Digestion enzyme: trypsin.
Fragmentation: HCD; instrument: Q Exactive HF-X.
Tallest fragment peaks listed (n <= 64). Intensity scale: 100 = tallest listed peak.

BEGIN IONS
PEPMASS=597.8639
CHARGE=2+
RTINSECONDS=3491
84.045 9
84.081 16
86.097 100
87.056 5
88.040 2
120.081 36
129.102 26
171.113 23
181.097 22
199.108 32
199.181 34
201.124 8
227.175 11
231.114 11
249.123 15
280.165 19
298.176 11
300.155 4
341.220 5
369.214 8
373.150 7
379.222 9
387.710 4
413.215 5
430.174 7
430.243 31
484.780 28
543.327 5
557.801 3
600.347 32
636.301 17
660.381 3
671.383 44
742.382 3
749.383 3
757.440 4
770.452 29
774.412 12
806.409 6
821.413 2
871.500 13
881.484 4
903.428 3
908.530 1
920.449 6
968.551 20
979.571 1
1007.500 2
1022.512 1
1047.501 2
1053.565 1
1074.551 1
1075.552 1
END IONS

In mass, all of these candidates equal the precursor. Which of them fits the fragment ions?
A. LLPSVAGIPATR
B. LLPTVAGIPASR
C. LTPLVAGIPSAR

Choose B, LLPTVAGIPASR. Looking at matched b and y ions, we get 4 for A, 9 for B and 5 for C.

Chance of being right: 99%
Peak annotations: 86.10 is Imm-L/I; 171.11 is internal VA; 181.10 is internal PT-18; 199.11 is internal PT; 199.18 is a2; 201.12 is internal TV; 227.18 is b2; 280.17 is internal PTV-18; 298.18 is internal PTV; 341.22 is internal VAGI; 369.21 is internal PTVA; 413.22 is y4-17; 430.24 is y4; 484.78 is y10(2+); 543.33 is y5; 600.35 is y6; 671.38 is y7; 770.45 is y8; 871.50 is y9; 968.55 is y10